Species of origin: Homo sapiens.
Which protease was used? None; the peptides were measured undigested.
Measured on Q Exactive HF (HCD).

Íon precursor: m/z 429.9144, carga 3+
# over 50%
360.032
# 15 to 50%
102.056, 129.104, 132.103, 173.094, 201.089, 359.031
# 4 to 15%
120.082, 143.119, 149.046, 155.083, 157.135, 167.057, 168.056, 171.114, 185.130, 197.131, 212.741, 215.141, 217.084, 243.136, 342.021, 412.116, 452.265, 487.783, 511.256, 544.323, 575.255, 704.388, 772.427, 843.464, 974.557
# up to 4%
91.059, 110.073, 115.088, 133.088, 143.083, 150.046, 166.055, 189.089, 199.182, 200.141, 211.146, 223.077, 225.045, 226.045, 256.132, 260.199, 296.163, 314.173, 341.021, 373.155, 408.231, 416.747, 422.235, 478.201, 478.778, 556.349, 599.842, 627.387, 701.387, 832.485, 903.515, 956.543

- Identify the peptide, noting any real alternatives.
  AEIAAKDKLSEL [high]

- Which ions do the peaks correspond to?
  132.103 is y(1), 704.388 is y(6), 832.485 is y(7), 416.747 is y(7)++, 903.515 is y(8), 452.265 is y(8)++, 974.557 is y(9), 487.783 is y(9)++, 544.323 is y(10)++, 201.089 is b(2), 314.173 is b(3), 243.136 is y(2)-H2O, 408.231 is y(7)-NH3++, 956.543 is y(9)-H2O, 478.778 is y(9)-H2O++, 599.842 is y(11)-H2O++, 296.163 is b(3)-H2O, 173.094 is a(2), 102.056 is Imm-E

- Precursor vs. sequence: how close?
  The calculated m/z is 429.9100, so the error is +10.2 ppm.

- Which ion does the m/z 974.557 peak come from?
  Ion y(9) is the peak at m/z 974.557: the last 9 residues (AAKDKLSEL), charge 1+.

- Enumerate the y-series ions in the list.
  y1, y6, y7, y8, y9 and y10.

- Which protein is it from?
  Transmembrane emp24 domain-containing protein 9 (TMED9, Q9BVK6), residues 153 to 164.